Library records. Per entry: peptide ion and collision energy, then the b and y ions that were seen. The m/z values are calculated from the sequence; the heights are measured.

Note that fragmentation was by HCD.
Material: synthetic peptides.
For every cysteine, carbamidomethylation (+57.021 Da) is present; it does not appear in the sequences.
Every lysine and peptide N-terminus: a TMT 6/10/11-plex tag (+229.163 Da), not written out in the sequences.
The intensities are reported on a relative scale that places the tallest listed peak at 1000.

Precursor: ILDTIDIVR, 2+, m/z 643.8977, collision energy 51
175.12: 1000 = y1 / 274.19: 140 = y2 / 343.25: 440 = b1 / 387.27: 510 = y3 / 456.34: 180 = b2 / 502.30: 40 = y4 / 571.37: 750 = b3 / 615.38: 30 = y5 / 672.41: 340 = b4 / 716.43: 110 = y6 /
785.50: 30 = b5 / 831.46: 20 = y7 / 900.52: 170 = b6 / 944.54: 20 = y8

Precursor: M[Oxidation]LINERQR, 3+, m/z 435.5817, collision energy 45
175.12: 1000 = y1 / 230.14: 330 = y3 2+ / 294.66: 70 = y4 2+ / 303.18: 500 = y2 / 351.69: 90 = y5 2+ / 377.21: 490 = b1 / 408.23: 160 = y6 2+ / 459.28: 50 = y3 / 464.77: 190 = y7 2+ / 490.29: 100 = b2 /
588.32: 30 = y4 / 702.36: 90 = y5 / 815.45: 50 = y6 / 928.53: 50 = y7

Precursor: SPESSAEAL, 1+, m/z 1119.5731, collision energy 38
132.10: 20 = y1 / 203.14: 20 = y2 / 317.20: 1000 = b1 / 414.26: 30 = b2 / 543.30: 440 = b3 / 630.33: 340 = b4 / 717.36: 430 = b5 / 788.40: 310 = b6 / 803.38: 50 = y8 / 917.44: 460 = b7 /
988.48: 130 = b8

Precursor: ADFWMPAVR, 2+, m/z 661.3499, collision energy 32
175.12: 780 = y1 / 274.19: 40 = y2 / 301.21: 230 = b1 / 416.23: 910 = b2 / 442.28: 260 = y4 / 563.30: 260 = b3 / 573.32: 160 = y5 / 749.38: 580 = b4 / 759.40: 130 = y6 / 880.42: 1000 = b5 /
906.47: 860 = y7 / 1021.49: 310 = y8 / 1048.51: 370 = b7 / 1147.58: 270 = b8

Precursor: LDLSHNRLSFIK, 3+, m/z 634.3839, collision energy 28
343.25: 173 = b1 / 376.28: 506 = y1 / 398.23: 74 = b5 2+ / 455.25: 86 = b6 2+ / 458.28: 667 = b2 / 489.36: 259 = y2 / 496.83: 49 = y6 2+ / 533.30: 284 = b7 2+ / 553.85: 86 = y7 2+ / 571.37: 99 = b3 /
589.85: 49 = b8 2+ / 622.38: 111 = y8 2+ / 633.36: 49 = b9 2+ / 636.43: 173 = y3 / 658.40: 222 = b4 / 665.89: 123 = y9 2+ / 706.90: 136 = b10 2+ / 722.44: 1000 = y10 2+ / 723.46: 556 = y4 / 763.44: 185 = b11 2+ /
779.95: 333 = y11 2+ / 795.46: 86 = b5

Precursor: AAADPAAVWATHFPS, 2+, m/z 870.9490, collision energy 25
301.21: 10 = b1 / 350.17: 40 = y3 / 487.23: 40 = y4 / 558.31: 160 = b4 / 588.28: 20 = y5 / 659.31: 10 = y6 / 696.37: 340 = b12 2+ / 769.90: 1000 = b13 2+ / 797.44: 30 = b7 / 818.43: 20 = b14 2+ /
845.39: 10 = y7 / 896.50: 60 = b8 / 1082.58: 20 = b9 / 1153.62: 30 = b10 / 1183.59: 30 = y11 / 1254.67: 40 = b11

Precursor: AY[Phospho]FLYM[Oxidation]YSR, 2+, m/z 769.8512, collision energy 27
175.12: 940 = y1 / 262.15: 290 = y2 / 301.21: 490 = b1 / 425.21: 750 = y3 / 544.24: 260 = b2 / 572.25: 370 = y4 / 691.31: 470 = b3 / 735.31: 350 = y5 / 804.39: 940 = b4 / 967.45: 1000 = b5 /
995.47: 150 = y7 / 1114.49: 550 = b6 / 1238.50: 180 = y8 / 1277.55: 220 = b7

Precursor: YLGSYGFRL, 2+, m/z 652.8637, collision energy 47
132.10: 30 = y1 / 288.20: 120 = y2 / 393.23: 1000 = b1 / 435.27: 50 = y3 / 492.29: 60 = y4 / 506.32: 330 = b2 / 563.34: 560 = b3 / 587.32: 20 = b8 2+ / 650.37: 880 = b4 / 655.36: 60 = y5 /
799.41: 350 = y7 / 813.43: 180 = b5 / 870.46: 300 = b6 / 912.49: 80 = y8

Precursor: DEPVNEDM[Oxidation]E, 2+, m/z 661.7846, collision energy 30
148.06: 50 = y1 / 295.10: 410 = y2 / 345.20: 80 = b1 / 410.12: 170 = y3 / 474.24: 440 = b2 / 539.17: 20 = y4 / 571.29: 150 = b3 / 653.21: 50 = y5 / 670.36: 1000 = b4 / 784.40: 410 = b5 /
849.33: 20 = y7 / 913.45: 320 = b6 / 1028.47: 390 = b7 / 1175.51: 20 = b8

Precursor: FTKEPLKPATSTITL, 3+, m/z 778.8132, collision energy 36
132.10: 216 = y1 / 233.15: 946 = y2 / 377.24: 189 = b1 / 418.28: 162 = b3 2+ / 478.29: 81 = b2 / 482.80: 838 = b4 2+ / 531.32: 81 = b5 2+ / 587.87: 216 = b6 2+ / 766.49: 1000 = b7 2+ / 803.45: 54 = y8 /
815.02: 27 = b8 2+ / 835.54: 54 = b3 / 850.54: 162 = b9 2+ / 901.06: 135 = b10 2+ / 944.58: 243 = b11 2+ / 964.59: 243 = b4 / 979.60: 54 = y14 2+ / 995.10: 486 = b12 2+ / 1051.65: 108 = b13 2+ / 1160.71: 27 = y9 /
1174.72: 108 = b6 / 1370.85: 54 = y11

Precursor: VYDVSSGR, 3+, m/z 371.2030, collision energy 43
175.12: 1000 = y1 / 232.14: 140 = y2 / 319.17: 220 = y3 / 406.20: 890 = y4 / 492.30: 370 = b2 / 505.27: 220 = y5 / 607.33: 430 = b3 / 620.30: 80 = y6

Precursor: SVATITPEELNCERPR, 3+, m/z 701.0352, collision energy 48
175.12: 200 = y1 / 214.64: 50 = y3 2+ / 272.17: 340 = y2 / 279.16: 10 = y4 2+ / 317.20: 380 = b1 / 359.18: 20 = y5 2+ / 416.27: 490 = b2 / 428.27: 50 = y3 / 472.74: 30 = y7 2+ / 487.31: 880 = b3 /
537.26: 20 = y8 2+ / 557.32: 10 = y4 / 588.36: 1000 = b4 / 650.31: 40 = y10 2+ / 701.44: 150 = b5 / 717.35: 20 = y5 / 802.49: 80 = b6 / 831.39: 20 = y6 / 944.47: 20 = y7 / 1299.61: 20 = y10

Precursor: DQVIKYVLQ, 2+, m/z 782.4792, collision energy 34
147.08: 60 = y1 / 260.16: 30 = y2 / 345.20: 160 = b1 / 473.26: 110 = b2 / 521.84: 270 = b5 2+ / 572.32: 150 = b3 / 603.37: 600 = b6 2+ / 652.90: 1000 = b7 2+ / 685.41: 120 = b4 / 709.44: 610 = b8 2+ /
879.55: 100 = y5 / 992.63: 60 = y6 / 1042.67: 30 = b5 / 1091.70: 30 = y7 / 1219.76: 60 = y8 / 1304.80: 20 = b7